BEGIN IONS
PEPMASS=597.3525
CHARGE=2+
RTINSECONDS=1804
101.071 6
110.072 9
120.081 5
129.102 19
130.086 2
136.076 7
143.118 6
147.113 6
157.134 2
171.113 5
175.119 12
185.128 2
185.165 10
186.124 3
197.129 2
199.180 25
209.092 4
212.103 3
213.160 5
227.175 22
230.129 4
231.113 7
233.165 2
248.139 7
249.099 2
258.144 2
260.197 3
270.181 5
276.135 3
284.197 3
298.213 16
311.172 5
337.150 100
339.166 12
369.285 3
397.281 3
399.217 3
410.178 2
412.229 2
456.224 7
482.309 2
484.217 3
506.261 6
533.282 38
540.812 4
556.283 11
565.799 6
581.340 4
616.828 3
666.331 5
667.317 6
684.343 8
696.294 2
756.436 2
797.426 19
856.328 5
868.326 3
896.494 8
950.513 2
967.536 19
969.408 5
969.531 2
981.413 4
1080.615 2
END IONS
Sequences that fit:
1) ILAVIQGSHQK: 99%
Modified residues: none
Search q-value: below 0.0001
Protein: Pseudouridylate synthase TRUB2, mitochondrial (TRUB2, O95900)
Species: Homo sapiens
Neutral mass: 1192.690 Da
Assigned peaks:
- 101.071: imm(Q)
- 110.072: imm(H)
- 129.102: y1-H2O
- 130.086: y1-NH3
- 147.113: y1
- 199.180: a2
- 227.175: b2
- 258.144: y2-NH3
- 284.197: int LAV
- 298.213: b3
- 369.285: a4
- 397.281: b4
- 399.217: y7(2+)
- 410.178: int QGSH
- 412.229: y3
- 540.812: y10(2+)
- 556.283: y5
- 666.331: y6-H2O
- 667.317: y6-NH3
- 684.343: y6
- 797.426: y7
- 896.494: y8
- 950.513: y9-NH3
- 967.536: y9
- 1080.615: y10

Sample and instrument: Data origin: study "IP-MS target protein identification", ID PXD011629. Conditions of this sample: material: SDS-PAGE gel band of immunoprecipitate; treatment: immunoprecipitation with monoclonal antibody; extract: antibody pull-down, in-gel digest. Proteolytic enzyme: trypsin. The spectra were recorded with HCD fragmentation.